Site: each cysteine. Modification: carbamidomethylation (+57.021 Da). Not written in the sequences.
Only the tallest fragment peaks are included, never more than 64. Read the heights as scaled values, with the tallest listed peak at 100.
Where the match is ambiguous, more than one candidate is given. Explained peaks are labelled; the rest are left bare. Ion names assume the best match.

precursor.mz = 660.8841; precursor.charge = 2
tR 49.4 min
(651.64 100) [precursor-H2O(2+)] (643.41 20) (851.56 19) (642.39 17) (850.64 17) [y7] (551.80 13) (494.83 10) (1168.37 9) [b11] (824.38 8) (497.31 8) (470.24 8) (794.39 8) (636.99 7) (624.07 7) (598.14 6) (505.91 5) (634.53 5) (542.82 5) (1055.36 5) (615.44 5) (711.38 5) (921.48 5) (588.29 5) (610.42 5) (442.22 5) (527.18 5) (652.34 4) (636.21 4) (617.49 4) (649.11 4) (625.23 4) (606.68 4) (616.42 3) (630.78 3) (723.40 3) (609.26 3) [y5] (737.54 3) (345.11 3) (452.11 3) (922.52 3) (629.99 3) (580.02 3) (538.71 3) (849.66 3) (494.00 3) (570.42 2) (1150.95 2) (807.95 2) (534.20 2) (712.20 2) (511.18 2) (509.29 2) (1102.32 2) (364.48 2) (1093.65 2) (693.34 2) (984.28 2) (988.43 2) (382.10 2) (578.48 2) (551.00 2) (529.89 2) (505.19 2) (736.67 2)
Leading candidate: QVATALQNLQTK(+6.02), probability 99%
PTMs: a heavy SILAC label on K12
Elemental formula: C50[13C]6H99N17O19
Calculated monoisotopic mass: 1319.7504 Da
Share of listed intensity explained: 31%
Protein's organism: Mus musculus

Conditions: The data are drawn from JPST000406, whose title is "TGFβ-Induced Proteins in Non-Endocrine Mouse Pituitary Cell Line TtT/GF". The sample was sourced from Mus musculus. Experimental condition: strain: TtT/GF; material: cultured cells; silac mix: vehicle (light) and TGFβ (heavy); fraction: fraction 20. The proteins underwent trypsin digestion. Tandem mass spectra were obtained on LTQ Orbitrap. Expect fragment mass errors of up to 0.5 m/z.